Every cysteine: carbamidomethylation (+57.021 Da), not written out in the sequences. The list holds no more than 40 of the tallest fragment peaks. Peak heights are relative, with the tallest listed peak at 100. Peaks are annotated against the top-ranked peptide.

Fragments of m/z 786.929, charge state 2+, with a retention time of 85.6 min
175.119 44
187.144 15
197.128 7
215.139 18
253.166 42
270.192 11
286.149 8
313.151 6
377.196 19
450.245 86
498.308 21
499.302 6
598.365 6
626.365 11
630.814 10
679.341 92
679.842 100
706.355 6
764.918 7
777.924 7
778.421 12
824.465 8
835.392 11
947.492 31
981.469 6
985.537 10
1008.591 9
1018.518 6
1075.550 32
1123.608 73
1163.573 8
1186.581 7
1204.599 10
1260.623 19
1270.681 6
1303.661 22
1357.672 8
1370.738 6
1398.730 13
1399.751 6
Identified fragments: y1+ +R 175.119 | y3+ +FQ 450.245 | y8+ 947.492 | y9+ +A 1018.518 | y10+ +G 1075.550 | y11+ +E 1204.599 | y12+ +V 1303.661 | b2+ +LR 270.192 | b4+ +VE 498.308 | b6+ +GA 626.365 | b8+ +PT 824.465 | b10+ +LA 1008.591 | b11+ +D 1123.608 | b12+ +F 1270.681 | b13+ +Q 1398.730 | y2-NH3+ 286.149 | y11-H2O+ 1186.581 | b2-NH3+ 253.166 | a6+ 598.365 | a13+ 1370.738 | p-H2O++ 777.924 | p-NH3++ 778.421
Candidate peptides:
1. LRVEGAPTLADFQR 99%
Modifications: none | Chemical formula: C69H113N21O21 | Calculated mass: 1571.8420 Da | Bonds covered: 10 of 13 | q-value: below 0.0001 | Protein: Cytochrome c domain-containing protein (SPOA0039, Q5LLJ8)
Looks chimeric with: TLPPSQIETIDMAR/2 at m/z 786.40, with b2+ 215.139 | y3+ 377.196 | y6+ 706.355 | y7+ 835.392 | y10+ 1163.573 | y11+ 1260.623 | y12+ 1357.672

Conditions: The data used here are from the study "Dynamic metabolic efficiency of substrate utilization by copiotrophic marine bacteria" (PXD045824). Organisms in this study: Alteromonas macleodii and Ruegeria pomeroyi DSS-3. Sample details: strain: DSS-3; material: cells; medium: acetate. Enzyme used for proteolysis: trypsin. Data were collected on Orbitrap Fusion.